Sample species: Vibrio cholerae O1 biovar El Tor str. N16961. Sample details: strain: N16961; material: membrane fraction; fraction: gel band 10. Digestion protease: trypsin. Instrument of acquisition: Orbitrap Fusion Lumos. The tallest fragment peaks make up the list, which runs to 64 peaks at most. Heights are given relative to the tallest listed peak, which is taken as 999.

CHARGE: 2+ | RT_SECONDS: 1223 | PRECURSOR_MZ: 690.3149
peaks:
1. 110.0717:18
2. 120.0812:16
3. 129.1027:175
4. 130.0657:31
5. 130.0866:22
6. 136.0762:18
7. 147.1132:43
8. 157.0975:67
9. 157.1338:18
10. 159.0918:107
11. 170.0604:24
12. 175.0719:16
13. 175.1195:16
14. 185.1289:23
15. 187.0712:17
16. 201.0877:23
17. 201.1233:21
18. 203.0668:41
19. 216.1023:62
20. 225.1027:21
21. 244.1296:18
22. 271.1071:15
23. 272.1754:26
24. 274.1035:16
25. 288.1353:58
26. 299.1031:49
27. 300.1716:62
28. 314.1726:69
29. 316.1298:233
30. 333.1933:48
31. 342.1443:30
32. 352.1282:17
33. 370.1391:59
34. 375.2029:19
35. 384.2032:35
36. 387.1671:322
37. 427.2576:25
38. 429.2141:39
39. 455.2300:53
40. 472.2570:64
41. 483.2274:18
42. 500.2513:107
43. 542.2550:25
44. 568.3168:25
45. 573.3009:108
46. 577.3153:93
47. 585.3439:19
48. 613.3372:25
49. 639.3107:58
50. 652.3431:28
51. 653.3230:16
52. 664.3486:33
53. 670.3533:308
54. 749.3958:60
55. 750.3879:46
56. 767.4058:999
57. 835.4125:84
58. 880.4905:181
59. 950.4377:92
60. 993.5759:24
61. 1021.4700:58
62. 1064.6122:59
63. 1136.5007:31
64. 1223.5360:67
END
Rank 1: GVSDADGNSPFWK
Confidence in the match: 0.99
Mods: none; Chemical formula: C61H86N16O21; Share of listed intensity explained: 21%; Bonds covered: 9 of 12; Protein match: Arginine N-succinyltransferase (VC_2617, Q9KNW3); Position in protein: 180-192; Organism: Vibrio cholerae; Order not fixed by the main ion series: G1-V2, G7-N8, P10-F11
Marked peaks:
ion	m/z
imm F	120.0812
a2	129.1027
y1-NH3	130.0866
y1	147.1132
b2	157.0975
imm W	159.0918
b3	244.1296
int. SDA	274.1035
y2	333.1933
y4	577.3153
y5	664.3486
y7	835.4125
y8	950.4377
y9	1021.4700
y10	1136.5007
y11	1223.5360
Probably co-isolated: WEAILPPPNGTGK (2+), giving b2 316.1298, b3 387.1671, b4 500.2513, y6 573.3009, b5 613.3372, y7 670.3533, y8 767.4058, y9 880.4905, y10 993.5759, y11 1064.6122